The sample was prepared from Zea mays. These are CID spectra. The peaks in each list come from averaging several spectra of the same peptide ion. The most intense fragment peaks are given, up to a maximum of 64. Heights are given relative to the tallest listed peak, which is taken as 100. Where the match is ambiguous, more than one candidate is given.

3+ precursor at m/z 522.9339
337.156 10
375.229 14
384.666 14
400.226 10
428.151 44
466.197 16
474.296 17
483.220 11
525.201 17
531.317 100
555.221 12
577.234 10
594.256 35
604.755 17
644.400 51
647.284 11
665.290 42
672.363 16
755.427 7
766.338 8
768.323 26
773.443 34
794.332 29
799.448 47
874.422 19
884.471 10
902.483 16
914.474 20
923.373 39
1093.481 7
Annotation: b3 (337.156), y3 (375.229), b4 (466.197), y4 (474.296), y5 (531.317), b5-NH3 (577.234), b5 (594.256), y6 (644.400), b6-H2O (647.284), b6 (665.290), y7-H2O (755.427), a7 (766.338), y7 (773.443), b7 (794.332), y8-H2O (884.471), y8 (902.483), b8 (923.373), b10 (1093.481)
Best hit: HAQEQAEELGVSLR
Match confidence: 99%
Other contenders: -
Formula: C65H107N21O24 | Monoisotopic mass: 1565.7798 Da | Intensity explained: 64% | Cleavages seen: 9 of 13